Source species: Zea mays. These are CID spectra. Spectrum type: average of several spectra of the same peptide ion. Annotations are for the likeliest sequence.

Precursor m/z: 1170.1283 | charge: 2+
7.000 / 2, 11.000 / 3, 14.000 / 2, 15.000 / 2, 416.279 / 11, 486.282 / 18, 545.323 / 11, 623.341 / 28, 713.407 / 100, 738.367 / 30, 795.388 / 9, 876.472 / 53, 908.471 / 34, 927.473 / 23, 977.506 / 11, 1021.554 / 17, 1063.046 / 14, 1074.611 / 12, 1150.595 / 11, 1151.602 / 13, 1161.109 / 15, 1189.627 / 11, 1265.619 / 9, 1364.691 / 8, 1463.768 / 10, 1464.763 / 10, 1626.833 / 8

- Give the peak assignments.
  y4+ 416.279 | b5+ 486.282 | y5+ 545.323 | b6+ 623.341 | y7+ 713.407 | b7+ 738.367 | b8+ 795.388 | y8+ 876.472 | b9+ 908.471 | y17++ 927.473 | b10+ 1021.554 | y20++ 1063.046 | y10+ 1074.611 | b11+ 1150.595 | b11+ M+1 1151.602 | precursor-H2O++ 1161.109 | y11+ 1189.627 | b12+ 1265.619 | b13+ 1364.691 | b14+ 1463.768 | b14+ M+1 1464.763 | b15+ 1626.833

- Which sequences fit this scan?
  TLTAVHDGILEDVVYPAEIVGK, 99%

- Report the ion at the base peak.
  The ion at m/z 713.407 is y7+, corresponding to the last 7 residues (PAEIVGK), charge 1+.

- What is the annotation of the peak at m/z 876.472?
  For m/z 876.472, the assignment is y8+: the last 8 residues (YPAEIVGK), charge 1+.